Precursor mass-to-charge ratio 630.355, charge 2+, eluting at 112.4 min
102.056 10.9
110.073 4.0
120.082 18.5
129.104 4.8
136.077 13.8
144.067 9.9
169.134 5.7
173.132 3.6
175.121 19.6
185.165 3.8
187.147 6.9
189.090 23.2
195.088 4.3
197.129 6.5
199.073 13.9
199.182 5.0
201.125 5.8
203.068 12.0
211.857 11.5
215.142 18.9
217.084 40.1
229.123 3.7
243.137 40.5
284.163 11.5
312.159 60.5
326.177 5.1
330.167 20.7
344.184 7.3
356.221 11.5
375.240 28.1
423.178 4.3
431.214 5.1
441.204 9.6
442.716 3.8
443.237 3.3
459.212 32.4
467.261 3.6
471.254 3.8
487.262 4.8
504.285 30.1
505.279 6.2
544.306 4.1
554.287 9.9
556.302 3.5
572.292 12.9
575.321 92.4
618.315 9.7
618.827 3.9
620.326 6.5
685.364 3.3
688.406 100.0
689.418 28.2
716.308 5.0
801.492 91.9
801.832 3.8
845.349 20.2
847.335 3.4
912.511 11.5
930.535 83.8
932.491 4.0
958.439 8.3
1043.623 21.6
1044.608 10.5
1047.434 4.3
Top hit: TLDEILQEK(carb)K (weak) / TLDEILQEKK(carb) (very weak)
Positional isomers that this scan does not fully resolve.
Precursor neutral mass: 1258.695 Da
Assigned peaks under the best match:
102.056 10.9 <imm(E)>
110.073 4.0 <unknown>
120.082 18.5 <unknown>
129.104 4.8 <y1-H2O>
136.077 13.8 <unknown>
144.067 9.9 <unknown>
169.134 5.7 <unknown>
173.132 3.6 <unknown>
175.121 19.6 <unknown>
185.165 3.8 <unknown>
187.147 6.9 <a2>
189.090 23.2 <unknown>
195.088 4.3 <unknown>
197.129 6.5 <b2-H2O>
199.073 13.9 <unknown>
199.182 5.0 <unknown>
201.125 5.8 <unknown>
203.068 12.0 <unknown>
211.857 11.5 <unknown>
215.142 18.9 <b2>
217.084 40.1 <unknown>
229.123 3.7 <unknown>
243.137 40.5 <int EI>
284.163 11.5 <unknown>
312.159 60.5 <b3-H2O>
326.177 5.1 <unknown>
330.167 20.7 <b3>
344.184 7.3 <unknown>
356.221 11.5 <int EIL>
375.240 28.1 <unknown>
423.178 4.3 <unknown>
431.214 5.1 <unknown>
441.204 9.6 <b4-H2O>
442.716 3.8 <unknown>
443.237 3.3 <unknown>
459.212 32.4 <b4>
467.261 3.6 <unknown>
471.254 3.8 <unknown>
487.262 4.8 <unknown>
504.285 30.1 <unknown>
505.279 6.2 <unknown>
544.306 4.1 <a5>
554.287 9.9 <b5-H2O>
556.302 3.5 <unknown>
572.292 12.9 <b5>
575.321 92.4 <y4>
618.315 9.7 <unknown>
618.827 3.9 <unknown>
620.326 6.5 <unknown>
685.364 3.3 <unknown>
688.406 100.0 <y5>
689.418 28.2 <unknown>
716.308 5.0 <unknown>
801.492 91.9 <y6>
801.832 3.8 <unknown>
845.349 20.2 <unknown>
847.335 3.4 <unknown>
912.511 11.5 <y7-H2O>
930.535 83.8 <y7>
932.491 4.0 <unknown>
958.439 8.3 <unknown>
1043.623 21.6 <unknown>
1044.608 10.5 <unknown>
1047.434 4.3 <unknown>

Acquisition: The biological material was derived from Homo sapiens. Sample details: strain: HK-2; material: cells. Protein digestion was performed with trypsin. Spectra from Q Exactive, fragmentation method HCD.